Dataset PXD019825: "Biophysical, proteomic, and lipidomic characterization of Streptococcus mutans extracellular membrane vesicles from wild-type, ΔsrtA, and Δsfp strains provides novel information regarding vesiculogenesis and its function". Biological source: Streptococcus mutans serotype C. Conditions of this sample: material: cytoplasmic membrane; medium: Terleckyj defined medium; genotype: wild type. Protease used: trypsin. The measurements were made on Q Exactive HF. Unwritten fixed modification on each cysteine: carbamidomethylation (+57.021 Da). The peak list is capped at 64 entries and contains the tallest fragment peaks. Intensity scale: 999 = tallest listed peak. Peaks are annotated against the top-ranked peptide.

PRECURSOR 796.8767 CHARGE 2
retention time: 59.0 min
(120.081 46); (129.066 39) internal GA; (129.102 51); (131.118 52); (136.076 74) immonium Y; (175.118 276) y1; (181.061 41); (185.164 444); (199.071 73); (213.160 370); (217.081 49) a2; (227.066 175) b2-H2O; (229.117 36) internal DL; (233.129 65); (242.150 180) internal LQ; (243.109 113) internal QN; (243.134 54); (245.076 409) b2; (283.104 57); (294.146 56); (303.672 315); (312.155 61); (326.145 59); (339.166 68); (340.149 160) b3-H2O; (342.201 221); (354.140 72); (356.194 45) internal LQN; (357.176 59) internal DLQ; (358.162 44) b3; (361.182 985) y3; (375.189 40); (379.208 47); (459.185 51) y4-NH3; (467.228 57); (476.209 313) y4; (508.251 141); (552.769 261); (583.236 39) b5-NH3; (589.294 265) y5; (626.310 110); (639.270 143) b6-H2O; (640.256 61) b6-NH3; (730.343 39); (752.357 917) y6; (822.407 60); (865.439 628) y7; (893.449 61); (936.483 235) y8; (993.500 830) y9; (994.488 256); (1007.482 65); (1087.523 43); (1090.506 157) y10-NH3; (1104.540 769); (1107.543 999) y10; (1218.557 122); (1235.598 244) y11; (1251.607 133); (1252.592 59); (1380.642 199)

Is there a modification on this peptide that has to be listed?
Yes. To report: deamidation on N11.

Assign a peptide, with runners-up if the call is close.
* EDLQNGAIYIN(deam)GER | 99%